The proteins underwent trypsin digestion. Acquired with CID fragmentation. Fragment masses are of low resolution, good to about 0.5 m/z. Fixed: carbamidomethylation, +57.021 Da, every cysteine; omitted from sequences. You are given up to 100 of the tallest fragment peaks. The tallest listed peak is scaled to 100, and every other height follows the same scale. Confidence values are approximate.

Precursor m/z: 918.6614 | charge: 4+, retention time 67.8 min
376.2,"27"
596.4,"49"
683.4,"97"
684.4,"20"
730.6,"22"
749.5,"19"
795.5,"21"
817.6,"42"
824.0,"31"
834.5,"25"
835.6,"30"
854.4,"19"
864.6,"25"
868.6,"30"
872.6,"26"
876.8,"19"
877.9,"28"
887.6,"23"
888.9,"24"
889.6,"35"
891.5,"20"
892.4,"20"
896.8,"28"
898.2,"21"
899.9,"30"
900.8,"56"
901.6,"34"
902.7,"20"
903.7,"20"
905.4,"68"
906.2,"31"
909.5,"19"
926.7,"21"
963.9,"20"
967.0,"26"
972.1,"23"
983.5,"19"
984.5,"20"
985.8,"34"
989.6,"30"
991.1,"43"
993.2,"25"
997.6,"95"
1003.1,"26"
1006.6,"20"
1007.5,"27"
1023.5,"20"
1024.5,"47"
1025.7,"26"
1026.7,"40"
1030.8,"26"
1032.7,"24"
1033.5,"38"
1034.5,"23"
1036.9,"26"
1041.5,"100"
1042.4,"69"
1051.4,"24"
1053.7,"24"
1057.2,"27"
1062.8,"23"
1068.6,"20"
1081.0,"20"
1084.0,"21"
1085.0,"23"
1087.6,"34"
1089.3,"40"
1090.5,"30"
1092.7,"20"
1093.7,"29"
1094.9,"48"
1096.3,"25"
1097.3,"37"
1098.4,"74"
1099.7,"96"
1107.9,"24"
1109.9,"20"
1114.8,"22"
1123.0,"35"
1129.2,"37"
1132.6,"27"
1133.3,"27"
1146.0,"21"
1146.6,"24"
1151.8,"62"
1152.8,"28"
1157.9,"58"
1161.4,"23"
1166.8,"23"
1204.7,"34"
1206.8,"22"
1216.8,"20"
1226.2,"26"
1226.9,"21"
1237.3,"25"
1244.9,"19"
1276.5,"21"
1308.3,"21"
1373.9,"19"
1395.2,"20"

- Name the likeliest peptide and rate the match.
  * NSSTIDALSTMVMEGSMVKVISWYDNESGYSNR (prob. 0.99)

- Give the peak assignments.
  y3 at 376.2 | y5 at 596.4 | y6 at 683.4 | y6 iso1 at 684.4 | b9 at 889.6 | y15++ or y8-NH3 at 909.5 | y9-H2O at 1023.5 | y17++ or y9-NH3 at 1024.5 | b20-H2O++ at 1032.7 | y9 at 1041.5 | y9 iso1 at 1042.4 | y29+++ at 1094.9 | b21++ at 1098.4 | y31+++ at 1157.9 | y20++ at 1161.4 | y10 at 1204.7 | y21++ at 1226.9 | b25++ at 1373.9

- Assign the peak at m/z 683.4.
  It is y6 at m/z 683.4: the last 6 residues (SGYSNR), charge 1+.

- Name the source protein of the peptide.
  Glyceraldehyde-3-phosphate dehydrogenase 1 (gapA, P09124), residues 290 to 322.